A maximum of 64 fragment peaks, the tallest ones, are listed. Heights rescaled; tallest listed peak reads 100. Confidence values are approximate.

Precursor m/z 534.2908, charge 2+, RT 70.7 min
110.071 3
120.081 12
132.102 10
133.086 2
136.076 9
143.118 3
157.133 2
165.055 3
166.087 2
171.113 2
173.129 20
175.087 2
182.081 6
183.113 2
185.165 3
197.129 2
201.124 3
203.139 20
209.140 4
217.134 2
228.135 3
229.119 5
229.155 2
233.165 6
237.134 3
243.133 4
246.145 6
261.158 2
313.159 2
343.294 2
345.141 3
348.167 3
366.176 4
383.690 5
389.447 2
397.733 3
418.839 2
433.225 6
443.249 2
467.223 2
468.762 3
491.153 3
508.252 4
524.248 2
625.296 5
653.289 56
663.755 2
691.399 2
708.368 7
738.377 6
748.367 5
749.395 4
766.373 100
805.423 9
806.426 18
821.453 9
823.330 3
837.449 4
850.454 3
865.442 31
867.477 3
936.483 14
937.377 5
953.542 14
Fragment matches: b7 (766.373) | b6 (653.289) | b8 (865.442) | y2 (203.139) | b9 (936.483) | y1 (132.102) | a7 (738.377) | b8++ (433.225) | int(VE) (229.119) | b7++ (383.690) | b7-H2O (748.367) | a6 (625.296) | a2 (209.140) | a8 (837.449) | b3 (366.176) | int(EI) (243.133) | int(VE-CO) (201.124) | imm. H (110.071) | b3-H2O (348.167) | int(VA-CO) (143.118) | b2 (237.134) | int(VA) (171.113) | b5 (524.248) | b4 (467.223)
Ranking:
1. HVETGEIVAL (prob. 99%)
Mods: none
Chemical formula: C47H78N12O16
Calculated monoisotopic mass: 1066.5659 Da
Precursor mass error: +1.1 ppm
Matched intensity: 62%
Cleavages seen: 8 of 9
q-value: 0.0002
Source protein: Cyclin-dependent kinase 20 (CDK20, Q8IZL9)
Position in protein: 23-32
Organism: Homo sapiens
Precursor neutral mass: 1066.567 Da
Order not fixed by the main ion series: H1-V2

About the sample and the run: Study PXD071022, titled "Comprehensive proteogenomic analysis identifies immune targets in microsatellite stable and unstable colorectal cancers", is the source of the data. The sample was taken from Homo sapiens. Proteolytic digestion was not part of the sample preparation. Acquisition instrument: Orbitrap Ascend.